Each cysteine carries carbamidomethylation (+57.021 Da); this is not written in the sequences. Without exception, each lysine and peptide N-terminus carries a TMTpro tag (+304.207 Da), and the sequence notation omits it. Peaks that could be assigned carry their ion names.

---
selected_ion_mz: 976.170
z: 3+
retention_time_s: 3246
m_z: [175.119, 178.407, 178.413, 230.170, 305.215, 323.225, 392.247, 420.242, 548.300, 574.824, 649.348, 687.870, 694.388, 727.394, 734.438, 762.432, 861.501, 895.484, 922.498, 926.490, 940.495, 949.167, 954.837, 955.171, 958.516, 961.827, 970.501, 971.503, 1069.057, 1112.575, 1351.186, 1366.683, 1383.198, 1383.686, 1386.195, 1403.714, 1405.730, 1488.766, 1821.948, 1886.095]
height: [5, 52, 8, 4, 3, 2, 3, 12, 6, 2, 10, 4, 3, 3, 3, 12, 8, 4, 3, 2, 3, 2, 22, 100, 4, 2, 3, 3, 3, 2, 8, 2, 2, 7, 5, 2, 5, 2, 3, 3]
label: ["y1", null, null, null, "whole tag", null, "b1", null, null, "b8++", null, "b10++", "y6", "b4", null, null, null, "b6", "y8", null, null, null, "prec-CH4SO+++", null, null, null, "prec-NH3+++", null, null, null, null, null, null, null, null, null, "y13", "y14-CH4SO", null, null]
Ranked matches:
* STFSPAPRPEM[Oxidation]PGTVEVESTFLAR [fairly high]
Formula: C123[13C]7H205N31[15N]2O41S; Explained intensity: 19%; Bond coverage: 9 of 23; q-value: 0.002; From protein: PHD finger protein 3 (PHF3, Q92576); Position in protein: 1181-1204; Protein's organism: Homo sapiens; Stretches of unproven order: T2-S4, P5-A6, P7-R8, P9-E10, P12-E16, V17-E18, S19-A23

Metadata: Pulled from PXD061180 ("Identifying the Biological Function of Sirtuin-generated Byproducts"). The sample originates from Homo sapiens. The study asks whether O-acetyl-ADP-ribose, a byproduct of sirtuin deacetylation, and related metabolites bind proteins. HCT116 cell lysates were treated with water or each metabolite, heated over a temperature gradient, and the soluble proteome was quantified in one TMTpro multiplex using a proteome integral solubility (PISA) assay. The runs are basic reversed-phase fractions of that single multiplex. The sample: strain: HCT116; material: cell lysate; extract: soluble fraction after 48-58 °C heat gradient; multiplexed treatments: water control, O-acetyl-ADP-ribose, ADP-ribose, nicotinamide, NAD, AMP (1 mM each). The proteins had been digested by trypsin. Instrument: Orbitrap Fusion Lumos (fragmentation by HCD).